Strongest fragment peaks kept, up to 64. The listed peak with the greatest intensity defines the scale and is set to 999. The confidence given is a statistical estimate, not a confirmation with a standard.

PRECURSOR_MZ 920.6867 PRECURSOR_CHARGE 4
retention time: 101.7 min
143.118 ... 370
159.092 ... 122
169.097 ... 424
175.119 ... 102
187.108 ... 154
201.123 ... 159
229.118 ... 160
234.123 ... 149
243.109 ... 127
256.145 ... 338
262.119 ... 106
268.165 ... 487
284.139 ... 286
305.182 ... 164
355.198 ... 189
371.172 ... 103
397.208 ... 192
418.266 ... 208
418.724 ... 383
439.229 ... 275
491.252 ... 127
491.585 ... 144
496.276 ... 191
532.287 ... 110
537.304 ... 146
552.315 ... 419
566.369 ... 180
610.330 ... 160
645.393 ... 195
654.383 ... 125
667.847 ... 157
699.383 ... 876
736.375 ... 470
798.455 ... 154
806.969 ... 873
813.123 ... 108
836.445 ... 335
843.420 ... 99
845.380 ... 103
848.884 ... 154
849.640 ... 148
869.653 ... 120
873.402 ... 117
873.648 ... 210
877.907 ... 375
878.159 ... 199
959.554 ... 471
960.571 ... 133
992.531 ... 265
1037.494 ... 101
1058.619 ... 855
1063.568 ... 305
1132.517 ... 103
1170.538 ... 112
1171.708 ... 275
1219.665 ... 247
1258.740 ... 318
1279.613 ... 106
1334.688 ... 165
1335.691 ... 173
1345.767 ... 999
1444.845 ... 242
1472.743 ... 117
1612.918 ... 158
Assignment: GLPWSCSIEDVQNFLSDCTIHDGVAGVHFIYTR
Match probability: 0.90
Mods: none; Calculated mass: 3678.7235 Da; Intensity explained: 39%; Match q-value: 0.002; Protein match: Heterogeneous nuclear ribonucleoprotein F (Hnrnpf, Q794E4); Species: Rattus norvegicus; Neutral mass: 3678.718 Da
Annotation: y5 = 699.38; b3 = 268.17; y13++ = 736.38; y4 = 552.32; y6++ = 418.72; a2 = 143.12; y6 = 836.45; y9 = 1063.57; y3 = 439.23; y8 = 992.53; y11 = 1219.67; y31++++ = 878.16; y9+++ = 355.20; y12 isotope = 1335.69; y12 = 1334.69; y11++ = 610.33; y12++ = 667.85; y13+++ isotope = 491.59; y13+++ = 491.25; W immonium = 159.09; y31+++ = 1170.54; y9++ = 532.29; internal PWS = 371.17; y1 = 175.12

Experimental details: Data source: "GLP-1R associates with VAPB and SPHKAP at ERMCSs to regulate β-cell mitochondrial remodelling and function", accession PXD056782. The sample was taken from Rattus norvegicus. Recorded for this sample: material: beta cell line (insulinoma cells); extract: anti-FLAG co-immunoprecipitate, on-bead tryptic digest. The protease here was trypsin. Fragmentation by HCD; spectra measured on Q Exactive.